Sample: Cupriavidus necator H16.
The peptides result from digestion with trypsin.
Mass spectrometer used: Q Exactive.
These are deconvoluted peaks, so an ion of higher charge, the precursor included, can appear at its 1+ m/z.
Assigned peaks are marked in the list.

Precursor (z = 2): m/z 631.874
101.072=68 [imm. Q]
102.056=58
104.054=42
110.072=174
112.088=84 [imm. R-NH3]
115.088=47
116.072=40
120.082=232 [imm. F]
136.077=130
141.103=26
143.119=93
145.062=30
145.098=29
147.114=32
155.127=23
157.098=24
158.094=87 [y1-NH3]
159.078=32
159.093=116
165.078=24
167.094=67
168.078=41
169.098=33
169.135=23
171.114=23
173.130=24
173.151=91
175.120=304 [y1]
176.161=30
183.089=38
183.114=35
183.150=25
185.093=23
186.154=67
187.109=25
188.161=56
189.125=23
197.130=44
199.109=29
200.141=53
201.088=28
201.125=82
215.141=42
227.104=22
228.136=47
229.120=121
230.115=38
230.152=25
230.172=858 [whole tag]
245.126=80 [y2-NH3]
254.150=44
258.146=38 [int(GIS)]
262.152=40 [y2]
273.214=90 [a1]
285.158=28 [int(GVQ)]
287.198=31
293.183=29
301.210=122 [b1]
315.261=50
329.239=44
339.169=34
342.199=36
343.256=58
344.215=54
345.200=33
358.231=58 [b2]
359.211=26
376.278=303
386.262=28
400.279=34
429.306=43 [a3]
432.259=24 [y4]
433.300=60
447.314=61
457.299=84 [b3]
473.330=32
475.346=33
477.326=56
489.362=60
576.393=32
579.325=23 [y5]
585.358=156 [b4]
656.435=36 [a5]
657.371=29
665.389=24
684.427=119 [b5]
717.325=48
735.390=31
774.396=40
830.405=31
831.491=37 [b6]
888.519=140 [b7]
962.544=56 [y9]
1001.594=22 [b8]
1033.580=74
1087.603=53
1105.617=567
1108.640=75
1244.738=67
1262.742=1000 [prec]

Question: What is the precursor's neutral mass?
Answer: The value is 1261.733 Da, the product of (m/z − 1.00728) and 2.

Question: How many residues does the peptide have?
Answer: Its length is 10 residues.

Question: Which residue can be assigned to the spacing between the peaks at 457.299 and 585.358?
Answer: With a residue mass of 128.059, glutamine (Q) matches the gap of 128.059.

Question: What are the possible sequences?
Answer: [TMT6plex]-AGVQVFGISR [99%]

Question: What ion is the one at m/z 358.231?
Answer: m/z 358.231 is assigned as b2, that is, the first 2 residues (AG), charge 1+.

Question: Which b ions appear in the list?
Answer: b1, b2, b3, b4, b5, b6, b7 and b8.

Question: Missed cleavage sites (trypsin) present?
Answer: Zero missed sites.

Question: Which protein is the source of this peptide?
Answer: thioredoxin-dependent peroxiredoxin (H16_A2269, Q0K9F5), residues 62 to 71.